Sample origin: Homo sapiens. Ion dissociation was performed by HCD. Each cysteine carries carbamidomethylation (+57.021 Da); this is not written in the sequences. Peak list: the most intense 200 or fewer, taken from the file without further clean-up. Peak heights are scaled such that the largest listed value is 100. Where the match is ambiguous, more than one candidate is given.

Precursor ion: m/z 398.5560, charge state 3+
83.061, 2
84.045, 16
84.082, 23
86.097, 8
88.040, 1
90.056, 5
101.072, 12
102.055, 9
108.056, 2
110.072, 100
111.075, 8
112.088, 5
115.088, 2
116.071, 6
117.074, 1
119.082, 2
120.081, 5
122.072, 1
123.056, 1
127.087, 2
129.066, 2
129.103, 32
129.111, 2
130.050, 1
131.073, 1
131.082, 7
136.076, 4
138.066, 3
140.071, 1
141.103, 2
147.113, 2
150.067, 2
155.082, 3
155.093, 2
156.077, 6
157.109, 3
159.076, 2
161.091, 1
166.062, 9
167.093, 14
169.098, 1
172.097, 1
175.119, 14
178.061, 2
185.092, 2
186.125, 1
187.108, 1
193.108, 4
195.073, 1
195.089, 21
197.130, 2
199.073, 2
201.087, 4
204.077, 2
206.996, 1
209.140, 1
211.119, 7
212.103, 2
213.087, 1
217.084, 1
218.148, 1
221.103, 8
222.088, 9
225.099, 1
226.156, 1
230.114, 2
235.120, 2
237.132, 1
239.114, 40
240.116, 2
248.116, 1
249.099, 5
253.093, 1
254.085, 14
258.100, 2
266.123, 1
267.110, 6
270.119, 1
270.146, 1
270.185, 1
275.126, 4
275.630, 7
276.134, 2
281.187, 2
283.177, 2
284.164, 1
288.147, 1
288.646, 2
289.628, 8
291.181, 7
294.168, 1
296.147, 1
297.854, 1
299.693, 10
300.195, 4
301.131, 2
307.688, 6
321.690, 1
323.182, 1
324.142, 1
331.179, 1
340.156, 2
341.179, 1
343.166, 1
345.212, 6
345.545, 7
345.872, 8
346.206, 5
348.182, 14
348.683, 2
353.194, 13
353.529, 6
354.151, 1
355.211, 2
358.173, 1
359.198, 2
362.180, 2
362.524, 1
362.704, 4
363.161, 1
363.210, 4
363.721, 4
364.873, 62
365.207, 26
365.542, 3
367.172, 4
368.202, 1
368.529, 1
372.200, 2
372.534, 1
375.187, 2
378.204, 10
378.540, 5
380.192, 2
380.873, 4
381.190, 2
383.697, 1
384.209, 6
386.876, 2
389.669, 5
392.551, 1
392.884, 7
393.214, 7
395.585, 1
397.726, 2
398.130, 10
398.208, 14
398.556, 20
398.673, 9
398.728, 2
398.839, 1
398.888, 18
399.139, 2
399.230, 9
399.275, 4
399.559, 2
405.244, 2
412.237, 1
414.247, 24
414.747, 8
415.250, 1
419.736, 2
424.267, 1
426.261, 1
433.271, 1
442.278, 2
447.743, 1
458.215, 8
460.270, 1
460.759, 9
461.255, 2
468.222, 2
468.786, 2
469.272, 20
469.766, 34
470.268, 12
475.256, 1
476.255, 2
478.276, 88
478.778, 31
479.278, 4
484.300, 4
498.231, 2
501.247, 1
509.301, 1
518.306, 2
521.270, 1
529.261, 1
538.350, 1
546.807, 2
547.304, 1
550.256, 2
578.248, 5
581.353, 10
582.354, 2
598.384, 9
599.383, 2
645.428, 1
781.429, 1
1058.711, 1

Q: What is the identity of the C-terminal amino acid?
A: R, that is, arginine.

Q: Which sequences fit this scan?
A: THQTQPGIRR [99%]

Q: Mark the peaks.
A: 110.072 is Imm-H; 478.276 is y8++; 364.873 is y9+++; 239.114 is b2+; 469.766 is y8-NH3++; 478.778 is y8++ isotope; 365.207 is y9+++ isotope; 414.247 is y7++; 469.272 is y8-H2O++; 398.556 is prec+++; 84.045 is Imm-Q-NH3; 175.119 is y1+; 101.072 is Imm-Q; 470.268 is y8-NH3++ isotope; 581.353 is y5-NH3+; 299.693 is y5++; 598.384 is y5+; 221.103 is b2-H2O+; 414.747 is y7++ isotope; 111.075 is Imm-H isotope; 86.097 is Imm-L/I; 211.119 is a2+; 291.181 is y5-NH3++; 392.884 is prec-NH3+++; 112.088 is Imm-R-NH3; 479.278 is y8++ 2nd isotope; 363.721 is y6++; 367.172 is b3+; 484.300 is y4-NH3+; 300.195 is y5++ isotope; 365.542 is y9+++ 2nd isotope; 157.109 is y1-H2O+; 155.082 is int. PG; 212.103 is int. QT-H2O; 230.114 is int. QT; 546.807 is y9++; 355.211 is y6-NH3++; 405.244 is y7-H2O++; 582.354 is y5-NH3+ isotope; 240.116 is b2+ isotope; 599.383 is y5+ isotope; 468.222 is b4+; 127.087 is int. PG-CO; 266.123 is int. HQ; 547.304 is y9++ isotope; 392.551 is prec-H2O+++; 415.250 is y7++ 2nd isotope; 424.267 is int. PGIR; 358.173 is int. QTQ